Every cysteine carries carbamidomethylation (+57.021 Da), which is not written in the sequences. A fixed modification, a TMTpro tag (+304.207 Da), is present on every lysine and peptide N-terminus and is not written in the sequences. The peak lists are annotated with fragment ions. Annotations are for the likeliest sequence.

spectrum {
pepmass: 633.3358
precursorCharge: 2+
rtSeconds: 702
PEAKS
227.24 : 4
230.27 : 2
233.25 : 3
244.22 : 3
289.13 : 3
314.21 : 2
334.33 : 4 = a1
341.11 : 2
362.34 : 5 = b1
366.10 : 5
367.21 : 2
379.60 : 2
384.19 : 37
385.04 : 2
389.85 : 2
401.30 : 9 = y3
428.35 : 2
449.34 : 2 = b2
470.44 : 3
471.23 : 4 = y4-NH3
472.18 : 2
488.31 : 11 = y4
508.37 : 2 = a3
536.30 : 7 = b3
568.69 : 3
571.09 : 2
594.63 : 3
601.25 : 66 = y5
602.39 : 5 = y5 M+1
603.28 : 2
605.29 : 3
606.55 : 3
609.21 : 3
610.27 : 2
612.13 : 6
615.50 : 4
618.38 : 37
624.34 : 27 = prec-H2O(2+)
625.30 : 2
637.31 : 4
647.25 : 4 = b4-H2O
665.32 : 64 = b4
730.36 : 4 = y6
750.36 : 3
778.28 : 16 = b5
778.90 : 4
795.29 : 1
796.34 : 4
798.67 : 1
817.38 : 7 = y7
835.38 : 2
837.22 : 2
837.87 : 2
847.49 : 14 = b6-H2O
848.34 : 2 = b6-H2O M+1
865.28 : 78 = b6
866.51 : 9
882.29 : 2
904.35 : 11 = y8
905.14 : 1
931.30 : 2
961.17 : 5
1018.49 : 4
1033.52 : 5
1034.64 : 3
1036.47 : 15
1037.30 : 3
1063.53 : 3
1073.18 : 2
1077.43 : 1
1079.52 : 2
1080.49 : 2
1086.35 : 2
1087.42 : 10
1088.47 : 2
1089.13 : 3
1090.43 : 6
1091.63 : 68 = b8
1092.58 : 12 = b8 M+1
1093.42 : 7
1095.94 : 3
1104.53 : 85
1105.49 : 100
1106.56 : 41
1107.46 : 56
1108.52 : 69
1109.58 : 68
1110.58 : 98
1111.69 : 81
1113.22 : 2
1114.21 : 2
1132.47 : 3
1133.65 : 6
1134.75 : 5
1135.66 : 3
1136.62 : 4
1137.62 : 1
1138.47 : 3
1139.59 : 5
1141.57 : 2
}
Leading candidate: GSSELSPER
Probability correct: 99%
PTMs: only the fixed ones; Molecular formula: C46[13C]7H89N13[15N]2O20; Bonds covered: 7 of 8; Protein: Hydroxyproline dehydrogenase (Prodh2, Q8VCZ9); Location: 182-190; Organism: Mus musculus; Precursor neutral mass: 1264.657 Da; Residues whose order the peaks leave open: P7-E8

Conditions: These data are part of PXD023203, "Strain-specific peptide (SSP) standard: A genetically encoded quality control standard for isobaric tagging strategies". The sample material stems from Mus musculus. The sample: material: liver; mixed channels: liver from 8 mouse strains (129S1/SvImJ, A/J, C57BL/6J, CAST/EiJ, NOD/ShiLtJ, NZO/HlLtJ, PWK/PhJ, WSB/EiJ). The digestion used trypsin. Mass spectrometer: Orbitrap Eclipse. Fragmentation method: CID. Fragment tolerance: 0.5 m/z.